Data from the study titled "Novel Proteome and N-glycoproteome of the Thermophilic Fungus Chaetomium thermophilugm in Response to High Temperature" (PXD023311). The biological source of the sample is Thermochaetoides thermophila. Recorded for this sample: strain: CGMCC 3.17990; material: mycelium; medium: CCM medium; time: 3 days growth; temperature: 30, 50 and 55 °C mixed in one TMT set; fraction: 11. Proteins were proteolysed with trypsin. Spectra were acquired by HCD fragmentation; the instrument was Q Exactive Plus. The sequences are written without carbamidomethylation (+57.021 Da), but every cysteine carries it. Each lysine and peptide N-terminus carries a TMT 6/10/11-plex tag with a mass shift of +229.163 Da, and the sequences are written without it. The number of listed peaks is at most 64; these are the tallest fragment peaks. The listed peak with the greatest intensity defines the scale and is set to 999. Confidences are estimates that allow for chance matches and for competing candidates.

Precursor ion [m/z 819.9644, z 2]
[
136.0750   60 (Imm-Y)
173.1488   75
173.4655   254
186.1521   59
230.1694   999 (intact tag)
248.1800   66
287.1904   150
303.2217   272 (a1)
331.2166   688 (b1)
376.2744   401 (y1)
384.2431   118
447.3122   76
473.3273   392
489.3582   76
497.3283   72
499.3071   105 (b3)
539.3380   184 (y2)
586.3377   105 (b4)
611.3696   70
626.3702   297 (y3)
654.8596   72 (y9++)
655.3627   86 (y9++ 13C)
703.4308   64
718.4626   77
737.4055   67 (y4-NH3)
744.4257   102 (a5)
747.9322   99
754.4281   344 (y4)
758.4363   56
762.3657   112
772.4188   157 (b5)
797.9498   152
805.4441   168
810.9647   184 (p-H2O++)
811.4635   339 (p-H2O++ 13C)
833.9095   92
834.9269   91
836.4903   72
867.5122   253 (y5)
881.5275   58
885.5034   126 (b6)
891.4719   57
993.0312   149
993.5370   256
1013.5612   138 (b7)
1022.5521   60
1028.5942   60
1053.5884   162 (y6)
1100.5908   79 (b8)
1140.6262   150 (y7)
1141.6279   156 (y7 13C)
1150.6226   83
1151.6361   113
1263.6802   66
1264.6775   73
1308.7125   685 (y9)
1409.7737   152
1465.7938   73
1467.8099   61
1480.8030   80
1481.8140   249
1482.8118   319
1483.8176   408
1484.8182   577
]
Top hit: TPASWLQSYK (0.99)
Modified residues: only the fixed ones
Monoisotopic mass: 1637.9183 Da
Precursor mass error: -2.5 ppm
Bonds covered: 8 of 9